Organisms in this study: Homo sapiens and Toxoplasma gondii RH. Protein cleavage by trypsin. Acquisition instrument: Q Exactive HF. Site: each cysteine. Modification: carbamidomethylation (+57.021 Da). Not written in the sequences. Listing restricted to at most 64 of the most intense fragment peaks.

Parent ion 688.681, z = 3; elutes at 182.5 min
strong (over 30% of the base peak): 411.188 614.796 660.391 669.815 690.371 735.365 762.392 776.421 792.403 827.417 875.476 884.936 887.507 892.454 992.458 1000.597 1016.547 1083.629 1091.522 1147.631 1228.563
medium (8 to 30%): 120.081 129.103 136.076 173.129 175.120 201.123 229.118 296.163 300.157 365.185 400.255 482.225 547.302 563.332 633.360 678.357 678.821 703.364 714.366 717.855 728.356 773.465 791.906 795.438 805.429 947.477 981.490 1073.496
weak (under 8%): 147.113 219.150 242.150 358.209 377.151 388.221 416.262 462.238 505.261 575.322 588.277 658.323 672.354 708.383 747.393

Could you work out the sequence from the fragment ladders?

Converting the precursor at m/z 688.681 (3+) to neutral mass gives 2063.021 Da.

y fragments, read from the C-terminus, starting with one water and one proton (19.018):
y1 147.113: +128.095 = K
y? 505.261: +358.148 = a gap of unknown composition
y? 633.360: +128.099 = K
y? 762.392: +129.032 = E
y? 992.458: +230.066 = perhaps D + D
y? 1091.522: +99.064 = V
y? 1228.563: +137.041 = H
Delta mass, final y ion to intact peptide (MH+): 835.47 = a gap of unknown composition

b ladder (N-terminus first), start = proton (1.007):
b? 296.163: +295.156 = a gap of unknown composition
b? 411.188: +115.025 = D
b? 482.225: +71.037 = A
b? 708.383: +226.158 = perhaps L/I + L/I

Between the cleavages of b 708.383 and y 1228.563, by the precursor mass: 128.09 = Q

That gives [295.156 Da]DA[226.158 Da]QHV[230.066 Da]EK[358.148 Da]K; these steps do not settle the rest.

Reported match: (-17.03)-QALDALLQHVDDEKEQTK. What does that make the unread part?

The gap of 295.156 is (-17.03)-QAL, calculated 295.153.
The gap of 226.158 is LL, calculated 226.168.
The gap of 230.066 is DD, calculated 230.054.
The gap of 358.148 is EQT, calculated 358.149.
The whole peptide comes to 2063.017 Da, against 2063.021 measured.

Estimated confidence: confident
What each peak is:
  129.103 y1-18
  147.113 y1
  201.123 internal LD-28
  229.118 internal LD
  242.150 internal LQ
  296.163 b3
  300.157 internal ALD
  358.209 y3-18
  411.188 b4
  482.225 b5
  505.261 y4
  614.796 y10^2
  633.360 y5
  669.815 y11-18^2
  678.821 y11^2
  690.371 b7-18
  708.383 b7
  735.365 y12^2
  762.392 y6
  791.906 y13^2
  827.417 y14^2
  884.936 y15^2
  992.458 y8
  1073.496 y9-18
  1091.522 y9
  1228.563 y10